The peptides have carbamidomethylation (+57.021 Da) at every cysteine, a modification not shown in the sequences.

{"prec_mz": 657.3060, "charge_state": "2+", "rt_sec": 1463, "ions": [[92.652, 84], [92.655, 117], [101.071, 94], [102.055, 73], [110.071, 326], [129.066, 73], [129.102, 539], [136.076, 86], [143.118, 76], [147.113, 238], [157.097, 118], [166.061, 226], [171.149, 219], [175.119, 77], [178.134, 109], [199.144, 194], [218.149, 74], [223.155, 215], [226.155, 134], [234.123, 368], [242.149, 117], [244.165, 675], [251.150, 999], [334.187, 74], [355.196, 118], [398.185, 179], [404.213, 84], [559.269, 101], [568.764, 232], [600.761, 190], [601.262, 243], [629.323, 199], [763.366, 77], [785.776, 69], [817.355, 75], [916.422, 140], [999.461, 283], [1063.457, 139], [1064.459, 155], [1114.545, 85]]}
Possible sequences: {"LHM[Oxidation]VEEGEEPK": "99%"}
Theoretical neutral mass: 1312.5969 Da
Error: +0.4 ppm
Matched intensity: 67%
Bond coverage: 7 of 10
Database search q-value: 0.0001
From protein: Scinderin like b (scinlb, A0A671XT38)
Protein positions: 255-265
Protein's organism: Sparus aurata
Fragment ions: 102.055 -> E immonium, 110.071 -> H immonium, 129.102 -> y1-18, 147.113 -> y1, 223.155 -> a2, 226.155 -> y2-18, 244.165 -> y2, 251.150 -> b2, 334.187 -> b3-64, 355.196 -> y3-18, 398.185 -> b3, 559.269 -> y5, 568.764 -> y10-64^2, 600.761 -> y10^2, 601.262 -> y10^2 isotope, 817.355 -> y7, 916.422 -> y8, 999.461 -> y9-64, 1063.457 -> y9, 1064.459 -> y9 isotope

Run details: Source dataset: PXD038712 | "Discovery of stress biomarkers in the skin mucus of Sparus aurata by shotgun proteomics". The sample was taken from Sparus aurata. Conditions of this sample: material: skin mucus; treatment: hypoxia. The peptides result from digestion with trypsin. These spectra were measured on Q Exactive.